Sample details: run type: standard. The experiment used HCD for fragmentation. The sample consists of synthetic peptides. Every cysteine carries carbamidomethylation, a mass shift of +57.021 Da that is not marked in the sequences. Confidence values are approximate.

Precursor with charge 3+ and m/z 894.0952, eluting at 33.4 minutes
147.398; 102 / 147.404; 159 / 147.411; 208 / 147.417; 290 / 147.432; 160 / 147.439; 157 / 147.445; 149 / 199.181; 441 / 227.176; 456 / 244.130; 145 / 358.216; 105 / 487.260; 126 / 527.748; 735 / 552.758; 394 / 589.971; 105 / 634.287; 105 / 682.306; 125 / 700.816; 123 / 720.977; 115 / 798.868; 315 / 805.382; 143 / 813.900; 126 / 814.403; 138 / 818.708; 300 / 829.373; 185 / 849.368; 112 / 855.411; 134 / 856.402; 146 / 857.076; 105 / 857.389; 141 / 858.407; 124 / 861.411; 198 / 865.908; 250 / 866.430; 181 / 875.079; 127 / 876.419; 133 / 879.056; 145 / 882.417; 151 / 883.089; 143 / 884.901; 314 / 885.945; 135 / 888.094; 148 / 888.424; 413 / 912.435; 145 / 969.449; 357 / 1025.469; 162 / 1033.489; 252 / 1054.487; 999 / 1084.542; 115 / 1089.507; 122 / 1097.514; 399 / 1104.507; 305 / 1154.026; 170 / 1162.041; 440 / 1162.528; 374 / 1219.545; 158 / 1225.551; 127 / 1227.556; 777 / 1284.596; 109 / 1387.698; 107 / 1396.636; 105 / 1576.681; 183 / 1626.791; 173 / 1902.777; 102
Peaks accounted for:
- 682.306: y6
- 829.373: y7 +F
- 1054.487: y9 +PQ
- 527.748: y9^2+
- 1225.551: y11 +GN
- 798.868: y14^2+ +KDQ
- 855.411: y15^2+ +I
- 912.435: y16^2+ +N
- 969.449: y17^2+ +N
- 1033.489: y18^2+ +Q
- 1097.514: y19^2+ +Q
- 1162.041: y20^2+ +E
- 1227.556: y21^2+ +M
- 818.708: y21^3+
- 856.402: y22^3+ +L
- 227.176: b2 +LL
- 358.216: b3 +M
- 487.260: b4 +E
- 1084.542: b9
- 1626.791: b14
- 813.900: b14^2+
- 805.382: b14-NH3^2+
- 199.181: a2
- 888.094: p-H2O^3+
- 888.424: p-NH3^3+
- 244.130: internal-KD
- 814.403: b14^2+ iso1
Best match: LLMEQQNNIKDQGNPQFEMSTSK - firm
Molecular formula: C112H182N32O40S2 | Calculated monoisotopic mass: 2679.2633 Da | Error: +0.2 ppm | Explained intensity: 56% | Cleavages seen: 13 of 22 | Observed mass: 2679.264 Da | Order not fixed by the main ion series: K10-Q12, G13-N14, P15-Q16, E18-K23